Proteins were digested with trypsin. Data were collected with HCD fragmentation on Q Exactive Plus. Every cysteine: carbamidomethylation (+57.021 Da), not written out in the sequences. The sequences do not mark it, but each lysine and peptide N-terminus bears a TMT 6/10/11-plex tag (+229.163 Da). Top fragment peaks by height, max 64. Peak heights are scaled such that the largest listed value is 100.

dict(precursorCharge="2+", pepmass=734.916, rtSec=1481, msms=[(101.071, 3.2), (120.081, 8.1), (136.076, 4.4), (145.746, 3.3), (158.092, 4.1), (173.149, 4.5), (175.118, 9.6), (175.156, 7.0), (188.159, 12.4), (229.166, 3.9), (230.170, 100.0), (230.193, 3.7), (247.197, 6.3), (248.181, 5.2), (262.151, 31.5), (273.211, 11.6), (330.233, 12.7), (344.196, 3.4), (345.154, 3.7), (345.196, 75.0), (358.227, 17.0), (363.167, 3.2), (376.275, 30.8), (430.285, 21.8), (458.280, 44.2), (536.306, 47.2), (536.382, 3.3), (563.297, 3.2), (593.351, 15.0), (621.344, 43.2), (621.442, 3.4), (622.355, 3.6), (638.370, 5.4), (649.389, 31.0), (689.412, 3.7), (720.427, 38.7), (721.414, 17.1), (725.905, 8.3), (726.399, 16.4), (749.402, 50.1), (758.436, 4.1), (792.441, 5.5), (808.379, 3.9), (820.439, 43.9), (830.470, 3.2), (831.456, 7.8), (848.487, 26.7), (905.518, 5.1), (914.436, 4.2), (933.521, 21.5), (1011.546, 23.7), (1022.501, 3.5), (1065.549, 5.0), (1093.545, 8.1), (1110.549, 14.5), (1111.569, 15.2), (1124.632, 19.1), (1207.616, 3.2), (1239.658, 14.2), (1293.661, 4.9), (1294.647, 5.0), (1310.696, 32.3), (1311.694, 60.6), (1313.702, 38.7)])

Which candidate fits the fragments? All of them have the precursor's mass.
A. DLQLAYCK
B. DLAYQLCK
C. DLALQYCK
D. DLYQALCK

Selected: D, DLYQALCK.

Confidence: high, 99%
Annotation: 376.275 is y1 | 536.306 is y2 | 649.389 is y3 | 720.427 is y4 | 848.487 is y5 | 1011.546 is y6 | 1124.632 is y7 | 345.196 is b1 | 458.280 is b2 | 621.344 is b3 | 749.402 is b4 | 820.439 is b5 | 933.521 is b6 | 1093.545 is b7 | 831.456 is y5-NH3 | 430.285 is a2 | 593.351 is a3 | 792.441 is a5 | 725.905 is p-H2O^2+ | 726.399 is p-NH3^2+ | 363.167 is internal YQA | 101.071 is immonium Q | 136.076 is immonium Y | 230.170 is tag ion